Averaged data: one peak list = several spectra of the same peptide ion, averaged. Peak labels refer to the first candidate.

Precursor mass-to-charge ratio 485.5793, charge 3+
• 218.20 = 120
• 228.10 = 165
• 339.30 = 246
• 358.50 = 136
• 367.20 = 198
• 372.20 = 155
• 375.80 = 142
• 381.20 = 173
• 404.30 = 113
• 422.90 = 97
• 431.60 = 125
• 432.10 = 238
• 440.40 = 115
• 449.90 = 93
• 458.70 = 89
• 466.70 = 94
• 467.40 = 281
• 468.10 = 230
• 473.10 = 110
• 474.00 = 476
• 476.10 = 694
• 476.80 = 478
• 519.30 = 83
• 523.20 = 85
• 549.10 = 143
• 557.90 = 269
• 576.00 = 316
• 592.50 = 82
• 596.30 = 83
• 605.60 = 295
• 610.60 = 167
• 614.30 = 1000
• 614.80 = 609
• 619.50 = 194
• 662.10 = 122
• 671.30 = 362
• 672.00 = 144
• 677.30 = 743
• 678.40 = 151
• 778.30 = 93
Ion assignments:
y2	218.20
b2	228.10
y7^2	339.30
y4	404.30
y9^2	432.10
b8^2	440.40
y5	519.30
y11^2	557.90
y6	576.00
y12^2	614.30
b12^2	619.50
y13^2	671.30
y7	677.30
y7+i	678.40
b7	778.30
Proposed sequence: LNLNHSVTGDGEAK
Probability: 99%
Calculated monoisotopic mass: 1453.7161 Da | Share of listed intensity explained: 44% | Cleavages seen: 9 of 13 | From protein: RNA-binding post-transcriptional regulator cip2 (cip2, Q09868) | Residues: 399-412 | Order not shown by the fragments: N4-H5, S6-V7, G11-E12, A13-K14

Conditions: Biological source: Schizosaccharomyces pombe. Precursor fragmentation: CID. Expect fragment mass errors of up to 0.5 m/z.